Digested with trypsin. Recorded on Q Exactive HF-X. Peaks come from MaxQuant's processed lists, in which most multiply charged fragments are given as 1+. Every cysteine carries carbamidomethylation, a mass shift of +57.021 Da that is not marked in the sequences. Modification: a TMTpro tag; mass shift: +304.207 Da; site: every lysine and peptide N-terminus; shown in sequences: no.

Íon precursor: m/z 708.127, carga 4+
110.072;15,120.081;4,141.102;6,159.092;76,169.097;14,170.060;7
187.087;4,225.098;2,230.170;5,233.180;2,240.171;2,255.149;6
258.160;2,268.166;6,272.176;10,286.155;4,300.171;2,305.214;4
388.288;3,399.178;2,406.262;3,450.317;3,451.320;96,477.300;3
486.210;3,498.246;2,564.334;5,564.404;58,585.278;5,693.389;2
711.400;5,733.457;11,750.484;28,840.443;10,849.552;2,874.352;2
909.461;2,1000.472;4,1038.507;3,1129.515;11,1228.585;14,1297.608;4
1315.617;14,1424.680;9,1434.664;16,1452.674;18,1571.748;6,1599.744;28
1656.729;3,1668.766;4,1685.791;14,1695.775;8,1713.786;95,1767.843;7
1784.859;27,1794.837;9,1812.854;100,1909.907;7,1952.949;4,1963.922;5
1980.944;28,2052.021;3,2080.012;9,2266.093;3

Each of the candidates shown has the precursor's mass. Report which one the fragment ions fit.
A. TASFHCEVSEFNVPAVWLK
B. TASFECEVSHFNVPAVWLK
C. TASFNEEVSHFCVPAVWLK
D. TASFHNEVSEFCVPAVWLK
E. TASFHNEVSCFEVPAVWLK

Answer B: TASFECEVSHFNVPAVWLK.

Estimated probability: 0.99
Labelled peaks: imm H at 110.07, imm F at 120.08, int PA-CO at 141.10, imm W at 159.09, int PA at 169.10, int SH at 225.10, int VW-CO at 258.16, int VPA at 268.17, int WL-CO at 272.18, int VW at 286.16, int WL at 300.17, intact tag at 305.21, int HFN at 399.18, b1+ at 406.26, y1+ at 451.32, b2+ at 477.30, int SHFN at 486.21, int HFNV at 498.25, b3+ at 564.33, y2+ at 564.40, b4-H2O+ at 693.39, b4+ at 711.40, y3-NH3+ at 733.46, y3+ at 750.48, b5+ at 840.44, y4+ at 849.55, b6+ at 1000.47, b7+ at 1129.52, b8+ at 1228.59, b9-H2O+ at 1297.61, b9+ at 1315.62, a10+ at 1424.68, b10-H2O+ at 1434.66, b10+ at 1452.67, a11+ at 1571.75, b11+ at 1599.74, a12+ at 1685.79, b12-H2O+ at 1695.78, b12+ at 1713.79, a13+ at 1784.86, b13-H2O+ at 1794.84, b13+ at 1812.85, b14+ at 1909.91, a15+ at 1952.95, b15-NH3+ at 1963.92, b15+ at 1980.94, a16+ at 2052.02, b16+ at 2080.01, b17+ at 2266.09